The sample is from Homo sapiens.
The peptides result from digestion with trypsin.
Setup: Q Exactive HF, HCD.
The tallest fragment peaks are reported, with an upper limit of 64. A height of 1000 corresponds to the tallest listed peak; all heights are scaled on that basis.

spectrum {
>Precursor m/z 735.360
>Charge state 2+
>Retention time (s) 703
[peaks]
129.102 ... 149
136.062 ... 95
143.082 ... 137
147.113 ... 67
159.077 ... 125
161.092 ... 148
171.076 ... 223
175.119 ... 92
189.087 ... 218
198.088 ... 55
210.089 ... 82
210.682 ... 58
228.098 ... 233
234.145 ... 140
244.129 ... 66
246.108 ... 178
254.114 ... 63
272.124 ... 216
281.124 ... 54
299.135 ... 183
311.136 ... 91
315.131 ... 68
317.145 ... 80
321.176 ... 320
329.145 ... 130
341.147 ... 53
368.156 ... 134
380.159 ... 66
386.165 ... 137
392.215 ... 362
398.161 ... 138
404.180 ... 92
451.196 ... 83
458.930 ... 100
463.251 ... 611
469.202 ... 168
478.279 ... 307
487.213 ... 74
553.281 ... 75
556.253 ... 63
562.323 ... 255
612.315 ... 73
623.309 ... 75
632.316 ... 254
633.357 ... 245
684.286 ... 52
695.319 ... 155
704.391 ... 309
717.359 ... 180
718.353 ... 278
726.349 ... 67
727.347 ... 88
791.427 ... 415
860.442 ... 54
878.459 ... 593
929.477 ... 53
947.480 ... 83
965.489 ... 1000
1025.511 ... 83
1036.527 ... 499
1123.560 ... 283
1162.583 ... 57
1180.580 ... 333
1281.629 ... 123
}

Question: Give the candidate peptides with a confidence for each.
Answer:
1) TSTGSASSSAAVAASSK	99%

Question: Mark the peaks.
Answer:
y1-H2O: 129.10
internal AA: 143.08
y1: 147.11
internal TG: 159.08
a2: 161.09
b2-H2O: 171.08
b2: 189.09
internal STG-H2O: 228.10
y2: 234.15
internal STG: 246.11
b3-H2O: 272.12
internal TGSA: 317.15
y3: 321.18
b4-H2O: 329.15
y4: 392.22
y5: 463.25
b6-H2O: 487.21
y13-H2O^2: 553.28
y6: 562.32
y15-H2O^2: 632.32
y7: 633.36
y8: 704.39
precursor-H2O^2: 726.35
y9: 791.43
y10-H2O: 860.44
y10: 878.46
y11-H2O: 947.48
y11: 965.49
y12: 1036.53
y13: 1123.56
y14: 1180.58
y15: 1281.63

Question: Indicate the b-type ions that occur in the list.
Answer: b2.

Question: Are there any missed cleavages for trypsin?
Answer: Zero missed sites.

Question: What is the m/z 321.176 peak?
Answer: The m/z 321.176 peak is y3, meaning the last 3 residues (SSK), charge 1+.

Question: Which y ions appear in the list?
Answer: y1, y2, y3, y4, y5, y6, y7, y8, y9, y10, y11, y12, y13, y14 and y15.